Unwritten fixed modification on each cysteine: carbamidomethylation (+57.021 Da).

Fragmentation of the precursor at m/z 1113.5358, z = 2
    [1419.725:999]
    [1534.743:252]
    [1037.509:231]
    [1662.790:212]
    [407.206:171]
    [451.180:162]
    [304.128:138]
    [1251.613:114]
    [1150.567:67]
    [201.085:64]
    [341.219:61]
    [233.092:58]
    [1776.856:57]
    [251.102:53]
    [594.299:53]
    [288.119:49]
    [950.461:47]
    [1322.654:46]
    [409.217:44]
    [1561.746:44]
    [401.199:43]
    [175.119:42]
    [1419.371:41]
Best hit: YSAEIQDPATLSENIANAYR
Posterior probability: 99%
Close rivals: n/a
Modifications: none
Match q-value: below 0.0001
From protein: Acetolactate synthase AlsS (alsS, A0AAX1K318)
Protein positions: 131-150
Protein's organism: Streptococcus mutans
Precursor neutral mass: 2225.057 Da
Identified fragments:
    [1419.725:999] [y_13]
    [1534.743:252] [y_14]
    [1037.509:231] [y_9]
    [1662.790:212] [y_15]
    [407.206:171] [?]
    [451.180:162] [b_4]
    [304.128:138] [b_3-H2O]
    [1251.613:114] [y_11]
    [1150.567:67] [y_10]
    [201.085:64] [internal AE]
    [341.219:61] [?]
    [233.092:58] [b_2-H2O]
    [1776.856:57] [?]
    [251.102:53] [b_2]
    [594.299:53] [y_5]
    [288.119:49] [internal SAE]
    [950.461:47] [y_8]
    [1322.654:46] [y_12]
    [409.217:44] [y_3]
    [1561.746:44] [?]
    [401.199:43] [internal SAEI]
    [175.119:42] [y_1]
    [1419.371:41] [?]

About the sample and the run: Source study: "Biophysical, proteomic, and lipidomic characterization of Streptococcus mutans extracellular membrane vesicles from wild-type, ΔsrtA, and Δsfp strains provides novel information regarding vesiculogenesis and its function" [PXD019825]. The material is from Streptococcus mutans serotype C. Sample conditions: material: cytoplasmic membrane; medium: Terleckyj defined medium; genotype: srtA deletion. The protein sample was treated with trypsin for digestion. The experiment used Q Exactive HF as its mass spectrometer.